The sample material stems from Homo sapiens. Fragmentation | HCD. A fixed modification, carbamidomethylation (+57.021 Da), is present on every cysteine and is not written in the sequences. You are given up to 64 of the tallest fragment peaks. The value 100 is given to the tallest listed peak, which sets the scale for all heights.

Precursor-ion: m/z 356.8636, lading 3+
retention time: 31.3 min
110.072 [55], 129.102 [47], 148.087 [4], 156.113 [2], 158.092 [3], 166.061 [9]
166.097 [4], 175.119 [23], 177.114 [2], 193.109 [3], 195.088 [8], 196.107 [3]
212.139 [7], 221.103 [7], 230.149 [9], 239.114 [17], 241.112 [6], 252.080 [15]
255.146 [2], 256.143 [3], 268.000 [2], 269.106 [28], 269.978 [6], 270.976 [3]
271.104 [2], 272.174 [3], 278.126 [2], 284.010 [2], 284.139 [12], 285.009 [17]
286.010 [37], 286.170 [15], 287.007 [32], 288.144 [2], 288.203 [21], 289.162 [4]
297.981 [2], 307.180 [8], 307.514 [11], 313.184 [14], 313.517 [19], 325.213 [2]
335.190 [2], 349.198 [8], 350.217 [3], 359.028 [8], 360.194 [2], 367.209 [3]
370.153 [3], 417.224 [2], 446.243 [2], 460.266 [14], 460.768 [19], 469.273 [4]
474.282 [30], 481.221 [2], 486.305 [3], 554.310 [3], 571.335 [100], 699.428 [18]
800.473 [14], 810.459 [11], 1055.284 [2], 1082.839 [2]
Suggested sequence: MHTKPWIR
Conf.: 99%
Other contenders: n/a
Modified residues: none
Calculated monoisotopic mass: 1067.5699 Da
Backbone bonds with an ion: 7 of 7
Protein: S-methylmethionine--homocysteine S-methyltransferase BHMT2 (BHMT2, Q9H2M3)
Location: 328-335
Species: Homo sapiens
Measured neutral mass: 1067.569 Da
Residues whose order the peaks leave open: none
Peak assignments: 175.119 = y1, 288.203 = y2, 474.282 = y3, 571.335 = y4, 286.170 = y4 2+, 699.428 = y5, 350.217 = y5 2+, 800.473 = y6, 469.273 = y7 2+, 313.184 = y7 3+, 269.106 = b2, 370.153 = b3, 158.092 = y1-NH3, 554.310 = y4-NH3, 460.266 = y7-H2O 2+, 481.221 = b4-NH3, 241.112 = a2, 212.139 = int(TK-H2O), 221.103 = int(HT-H2O), 230.149 = int(TK), 239.114 = int(HT), 256.143 = int(PW-CO), 284.139 = int(PW), 349.198 = int(HTK-H2O), 367.209 = int(HTK), 110.072 = H immonium